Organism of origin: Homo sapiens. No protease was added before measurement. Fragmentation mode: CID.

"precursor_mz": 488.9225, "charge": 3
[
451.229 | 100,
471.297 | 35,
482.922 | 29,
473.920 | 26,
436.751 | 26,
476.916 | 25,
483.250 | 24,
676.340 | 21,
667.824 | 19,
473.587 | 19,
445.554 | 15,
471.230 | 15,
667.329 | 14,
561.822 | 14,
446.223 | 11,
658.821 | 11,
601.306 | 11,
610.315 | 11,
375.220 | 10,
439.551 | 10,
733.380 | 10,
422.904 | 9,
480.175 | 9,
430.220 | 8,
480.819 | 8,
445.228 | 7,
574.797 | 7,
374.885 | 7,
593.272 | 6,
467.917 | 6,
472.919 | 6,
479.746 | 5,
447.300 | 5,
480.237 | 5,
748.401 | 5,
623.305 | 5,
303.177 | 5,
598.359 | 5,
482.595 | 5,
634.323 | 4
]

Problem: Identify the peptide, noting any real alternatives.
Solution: [Gln->pyro-Glu]-QSGSHLAAREKANL (secure, 99%)

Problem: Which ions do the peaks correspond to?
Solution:
422.90,y12^3
436.75,y8^2
446.22,b9^2
480.18,b5
482.92,precursor-H2O^3
483.25,precursor-NH3^3
561.82,y10^2
574.80,b11^2
593.27,b6
601.31,b12-H2O^2
610.32,b12^2
658.82,b13-NH3^2
667.33,b13^2